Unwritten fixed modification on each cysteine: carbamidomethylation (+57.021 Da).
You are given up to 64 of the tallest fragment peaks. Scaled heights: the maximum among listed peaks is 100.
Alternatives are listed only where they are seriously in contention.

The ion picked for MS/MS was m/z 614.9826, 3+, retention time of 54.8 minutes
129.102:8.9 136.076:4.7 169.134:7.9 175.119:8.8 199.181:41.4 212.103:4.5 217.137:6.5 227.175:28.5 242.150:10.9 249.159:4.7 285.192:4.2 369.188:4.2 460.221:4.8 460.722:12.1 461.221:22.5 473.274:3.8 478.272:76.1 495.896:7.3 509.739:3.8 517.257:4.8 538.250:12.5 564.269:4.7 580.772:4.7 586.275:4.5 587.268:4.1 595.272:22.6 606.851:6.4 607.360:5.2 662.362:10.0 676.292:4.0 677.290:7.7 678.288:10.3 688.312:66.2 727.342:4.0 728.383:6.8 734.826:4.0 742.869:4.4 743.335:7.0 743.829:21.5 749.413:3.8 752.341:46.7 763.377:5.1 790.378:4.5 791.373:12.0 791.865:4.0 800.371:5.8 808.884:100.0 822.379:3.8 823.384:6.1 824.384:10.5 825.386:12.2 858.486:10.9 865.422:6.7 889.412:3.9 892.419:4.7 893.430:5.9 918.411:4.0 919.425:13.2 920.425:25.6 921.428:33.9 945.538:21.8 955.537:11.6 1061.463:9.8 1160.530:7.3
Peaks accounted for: {"y1": 175.119, "y7": 921.428, "y8²⁺": 509.739, "y9²⁺": 538.250, "y10²⁺": 595.272, "y11²⁺": 688.312, "y12²⁺": 752.341, "y13²⁺": 808.884, "y14²⁺": 865.422, "b2": 227.175, "y10-H2O²⁺": 586.275, "y12-H2O²⁺": 743.335, "y12-NH3²⁺": 743.829, "y13-NH3²⁺": 800.371, "a2": 199.181, "internal-IQ": 242.150}
Interpretation: LIIQWNGPESNRMER
How sure: very strong
Modifications: none | Calculated mass: 1841.9207 Da | Backbone bonds with an ion: 9 of 14 | Protein: Villin-1 (Vil1, Q62468) | Location: 173-187 | Observed mass: 1841.926 Da | Stretches of unproven order: E9-E14

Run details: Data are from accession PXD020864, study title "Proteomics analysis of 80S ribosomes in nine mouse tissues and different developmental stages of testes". Species: Mus musculus. Sample details: material: kidney; time: adult; extract: 80S ribosome (monosome) proteins. Peptides were produced with trypsin as the protease. The instrument in this experiment was Orbitrap Fusion Lumos; ions were fragmented by HCD.